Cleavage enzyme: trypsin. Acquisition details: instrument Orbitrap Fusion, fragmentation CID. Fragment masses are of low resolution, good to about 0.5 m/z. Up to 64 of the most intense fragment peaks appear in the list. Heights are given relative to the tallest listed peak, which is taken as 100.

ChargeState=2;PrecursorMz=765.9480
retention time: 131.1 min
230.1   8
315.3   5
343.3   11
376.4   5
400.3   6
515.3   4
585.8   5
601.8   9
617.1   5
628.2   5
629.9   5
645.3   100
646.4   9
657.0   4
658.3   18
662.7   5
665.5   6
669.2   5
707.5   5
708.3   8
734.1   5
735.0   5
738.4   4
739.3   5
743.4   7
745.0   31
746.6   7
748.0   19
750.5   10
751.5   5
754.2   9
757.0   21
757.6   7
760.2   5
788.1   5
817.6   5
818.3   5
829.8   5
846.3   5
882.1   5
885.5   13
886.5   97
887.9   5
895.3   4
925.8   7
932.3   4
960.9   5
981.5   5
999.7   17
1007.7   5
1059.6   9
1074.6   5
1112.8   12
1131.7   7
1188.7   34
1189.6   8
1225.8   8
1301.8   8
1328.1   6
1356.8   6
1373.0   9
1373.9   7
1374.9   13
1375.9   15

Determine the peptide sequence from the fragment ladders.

The uncharged mass of the precursor at m/z 765.9480 (2+) is 1529.881 Da.

Stepping through the y ions from the C-terminus, beginning from water plus a proton (19.018):
y? 645.3: +626.3 = residues left unassigned
y? 1074.6: +429.3 = residues left unassigned
y? 1131.7: +57.1 = G
y? 1188.7: +57.0 = G
Remaining mass between the last y ion and MH+: 342.2 = L/I with the terminal +229.16

b ladder from the N-terminus, baseline proton = 1.007:
b1 343.3: +342.3 = L/I with the terminal +229.16
b2 400.3: +57.0 = G
b? 658.3: +258.0 = a mass that would fit E + E
b? 886.5: +228.2 = perhaps D + L/I, or E + V, or M + P, or N + N (order unknown)
b? 999.7: +113.2 = L/I
b? 1112.8: +113.1 = L/I
b? 1225.8: +113.0 = L/I
b? 1356.8: +131.0 = M
What is left from the last b ion to MH+ less water: 156.1 = R

Across the two ladders, b 658.3 to the complement of y 1074.6: 201.0 = perhaps N + S (order unknown)

Together the steps give [TMT6plex]-LGG[gap 201.0][gap 228.2]LLLMR, with each open stretch written as its mass. Leu and Ile weigh the same, so both are written L.

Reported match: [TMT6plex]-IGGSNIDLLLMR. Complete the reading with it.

201.0: SN, 201.075 by calculation
228.2: ID, 228.111 by calculation
The whole peptide comes to 1529.880 Da, against 1529.881 measured.

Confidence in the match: 0.99
Peak labels: y5 645.3, b7 886.5, y11 1188.7, parent-H2O++ 757.0, b5 658.3, b8 999.7, b9 1112.8, b1 343.3, y5 isotope 646.4, b10 1225.8, y11 isotope 1189.6, y10 1131.7, b11 1356.8, b2 400.3, a1 315.3, y9 1074.6, y4-NH3 515.3